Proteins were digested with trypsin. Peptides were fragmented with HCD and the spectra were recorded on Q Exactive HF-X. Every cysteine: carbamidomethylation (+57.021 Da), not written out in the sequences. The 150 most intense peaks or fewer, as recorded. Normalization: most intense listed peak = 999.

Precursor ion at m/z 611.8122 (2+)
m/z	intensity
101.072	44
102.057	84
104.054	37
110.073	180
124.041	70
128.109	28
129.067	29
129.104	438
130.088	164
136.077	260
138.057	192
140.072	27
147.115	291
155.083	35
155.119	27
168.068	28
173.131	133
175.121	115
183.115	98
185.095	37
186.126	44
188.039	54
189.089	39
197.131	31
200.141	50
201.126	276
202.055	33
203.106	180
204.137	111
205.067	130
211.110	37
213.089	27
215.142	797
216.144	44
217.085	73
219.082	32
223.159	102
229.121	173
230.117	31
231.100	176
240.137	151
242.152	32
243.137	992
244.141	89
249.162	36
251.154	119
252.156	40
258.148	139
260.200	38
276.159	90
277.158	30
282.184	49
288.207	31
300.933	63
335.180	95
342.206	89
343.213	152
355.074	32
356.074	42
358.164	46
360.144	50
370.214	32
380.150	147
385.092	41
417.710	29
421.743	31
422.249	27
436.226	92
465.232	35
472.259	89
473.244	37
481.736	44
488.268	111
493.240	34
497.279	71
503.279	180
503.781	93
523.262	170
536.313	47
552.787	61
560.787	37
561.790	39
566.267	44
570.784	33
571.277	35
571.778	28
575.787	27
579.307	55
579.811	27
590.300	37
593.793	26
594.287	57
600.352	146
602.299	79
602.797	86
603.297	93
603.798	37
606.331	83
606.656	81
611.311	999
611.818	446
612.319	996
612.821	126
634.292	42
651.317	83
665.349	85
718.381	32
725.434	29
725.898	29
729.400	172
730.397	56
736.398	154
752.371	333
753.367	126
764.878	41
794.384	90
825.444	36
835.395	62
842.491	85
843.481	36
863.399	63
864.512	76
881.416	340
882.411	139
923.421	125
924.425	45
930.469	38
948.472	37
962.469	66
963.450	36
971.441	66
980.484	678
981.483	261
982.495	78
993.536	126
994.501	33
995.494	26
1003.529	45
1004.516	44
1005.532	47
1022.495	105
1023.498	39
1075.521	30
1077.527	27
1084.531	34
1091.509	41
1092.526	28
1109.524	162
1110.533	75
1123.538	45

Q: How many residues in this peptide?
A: It contains 11 residues.

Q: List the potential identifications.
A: IEVETQSTMGK
Confidence in the match: 99%

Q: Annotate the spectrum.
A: y1 = 147.115 | y2 = 204.137 | y3 = 335.180 | y4 = 436.226 | y5 = 523.262 | y6 = 651.317 | y7 = 752.371 | y8 = 881.416 | y9 = 980.484 | y10 = 1109.524 | b2 = 243.137 | b3 = 342.206 | y1-H2O = 129.104 | y1-NH3 = 130.088 | y2-H2O = 186.126 | y6-NH3 = 634.292 | y8-H2O = 863.399 | y9-H2O = 962.469 | y9-NH3 = 963.450 | y9-H2O++ = 481.736 | y10-H2O = 1091.509 | a2 = 215.142 | p-NH3++ = 603.297 | internal ST = 189.089 | internal EV-CO = 201.126 | internal ET-CO = 203.106 | internal EV-H2O = 211.110 | internal ET-H2O = 213.089 | internal EV = 229.121 | internal TQ = 230.117 | internal ET = 231.100 | internal EVE = 358.164 | imm Q = 101.072 | imm E = 102.057 | imm M = 104.054 | a2 isotope = 216.144 | b2 isotope = 244.141 | p-NH3++ isotope = 603.798 | y7 isotope = 753.367 | y9 isotope = 981.483 | y9 2nd isotope = 982.495 | y10 isotope = 1110.533

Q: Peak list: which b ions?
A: b2 and b3.

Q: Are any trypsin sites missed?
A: The peptide contains none.

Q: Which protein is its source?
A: Nucleoid-associated protein CKN69_07405 (CKN69_07405, A0A2R7ZQV8, Carnobacterium divergens), residues 85 to 95; number of other genes with the same peptide: 1.